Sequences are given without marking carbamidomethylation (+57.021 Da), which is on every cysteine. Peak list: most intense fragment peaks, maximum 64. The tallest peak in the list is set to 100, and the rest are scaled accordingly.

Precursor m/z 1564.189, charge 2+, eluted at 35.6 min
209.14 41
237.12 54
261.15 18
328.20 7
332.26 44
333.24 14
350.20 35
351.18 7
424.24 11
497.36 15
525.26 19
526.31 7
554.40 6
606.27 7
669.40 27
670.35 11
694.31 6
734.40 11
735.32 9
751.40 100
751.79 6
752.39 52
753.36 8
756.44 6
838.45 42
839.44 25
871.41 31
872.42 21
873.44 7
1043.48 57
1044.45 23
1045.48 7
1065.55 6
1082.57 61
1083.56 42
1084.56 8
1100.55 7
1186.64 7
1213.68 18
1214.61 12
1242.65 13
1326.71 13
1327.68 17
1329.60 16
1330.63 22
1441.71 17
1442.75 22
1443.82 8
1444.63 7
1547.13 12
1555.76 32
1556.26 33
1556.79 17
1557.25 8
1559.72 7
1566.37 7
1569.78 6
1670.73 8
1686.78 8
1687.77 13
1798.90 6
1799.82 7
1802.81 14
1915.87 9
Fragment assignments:
y2 261.15
y3 424.24
y4 525.26
y6 751.40
y7 838.45
y9 1082.57
y10 1242.65
y11 1329.60
y12 1444.63
y14 1686.78
y21(2+) 1186.64
b2 237.12
b3 350.20
b4 497.36
b5 554.40
b6 669.40
b7 756.44
b8 871.41
b10 1043.48
b12 1213.68
b13 1326.71
b14 1441.71
b15 1569.78
b17 1798.90
y6-17 734.40
y9-17 1065.55
b3-18 332.26
a2 209.14
b3 M+1 351.18
b6 M+1 670.35
y7 M+1 839.44
b8 M+1 872.42
b10 M+1 1044.45
y9 M+1 1083.56
b12 M+1 1214.61
b17 M+1 1799.82
Candidate: HVIFGDSDGDGILDQNDSCPFSPETYNK (0.99)
Formula: C134H195N35O50S
Calculated mass: 3126.3513 Da
Bond coverage: 21 of 27
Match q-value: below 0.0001
Taxon: Nitrosopumilus maritimus
Residues whose order the peaks leave open: H1-V2, G9-D10, G11-I12, P20-F21, P23-E24, N27-K28

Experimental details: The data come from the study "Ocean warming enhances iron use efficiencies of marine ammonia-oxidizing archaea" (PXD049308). The origin of the sample is Nitrosopumilus maritimus SCM1. The protease here was trypsin. Run on Orbitrap Fusion. Fragment m/z values are accurate only to about 0.5.